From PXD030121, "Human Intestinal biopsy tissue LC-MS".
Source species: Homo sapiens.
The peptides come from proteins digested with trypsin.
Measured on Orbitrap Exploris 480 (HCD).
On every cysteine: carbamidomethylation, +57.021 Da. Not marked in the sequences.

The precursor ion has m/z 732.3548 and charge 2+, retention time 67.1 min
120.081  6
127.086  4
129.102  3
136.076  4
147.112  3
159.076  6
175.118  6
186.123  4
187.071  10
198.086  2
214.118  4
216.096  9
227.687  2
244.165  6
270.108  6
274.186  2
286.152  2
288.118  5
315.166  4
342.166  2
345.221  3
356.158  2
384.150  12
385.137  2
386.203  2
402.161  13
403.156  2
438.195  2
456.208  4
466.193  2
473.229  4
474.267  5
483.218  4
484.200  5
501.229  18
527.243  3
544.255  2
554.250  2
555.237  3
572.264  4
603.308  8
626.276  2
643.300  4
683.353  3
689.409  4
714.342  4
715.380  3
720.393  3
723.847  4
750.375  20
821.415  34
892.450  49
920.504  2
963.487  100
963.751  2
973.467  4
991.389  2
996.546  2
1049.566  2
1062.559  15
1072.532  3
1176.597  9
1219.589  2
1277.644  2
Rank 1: DATNVAAAFEEAVR
Posterior probability: 99%
Runners-up: none
PTMs: none
Elemental formula: C62H98N18O23
Mass error: -6.9 ppm
Intensity explained: 83%
Cleavages seen: 12 of 13
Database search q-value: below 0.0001
Protein's organism: Homo sapiens
Order not shown by the fragments: D1-A2
Annotated peaks:
120.081  6 <F immonium>
127.086  4 <?>
129.102  3 <?>
136.076  4 <?>
147.112  3 <?>
159.076  6 <a2>
175.118  6 <y1>
186.123  4 <internal NV-CO>
187.071  10 <b2>
198.086  2 <internal TN-H2O>
214.118  4 <internal NV>
216.096  9 <internal TN>
227.687  2 <?>
244.165  6 <?>
270.108  6 <b3-H2O>
274.186  2 <y2>
286.152  2 <?>
288.118  5 <b3>
315.166  4 <internal TNV>
342.166  2 <?>
345.221  3 <y3>
356.158  2 <?>
384.150  12 <b4-H2O>
385.137  2 <b4-NH3>
386.203  2 <internal ATNV>
402.161  13 <b4>
403.156  2 <?>
438.195  2 <?>
456.208  4 <?>
466.193  2 <?>
473.229  4 <?>
474.267  5 <y4>
483.218  4 <b5-H2O>
484.200  5 <b5-NH3>
501.229  18 <b5>
527.243  3 <?>
544.255  2 <?>
554.250  2 <b6-H2O>
555.237  3 <b6-NH3>
572.264  4 <b6>
603.308  8 <y5>
626.276  2 <b7-NH3>
643.300  4 <b7>
683.353  3 <?>
689.409  4 <?>
714.342  4 <b8>
715.380  3 <?>
720.393  3 <?>
723.847  4 <parent-NH3²⁺>
750.375  20 <y6>
821.415  34 <y7>
892.450  49 <y8>
920.504  2 <?>
963.487  100 <y9>
963.751  2 <?>
973.467  4 <?>
991.389  2 <?>
996.546  2 <?>
1049.566  2 <?>
1062.559  15 <y10>
1072.532  3 <?>
1176.597  9 <y11>
1219.589  2 <?>
1277.644  2 <y12>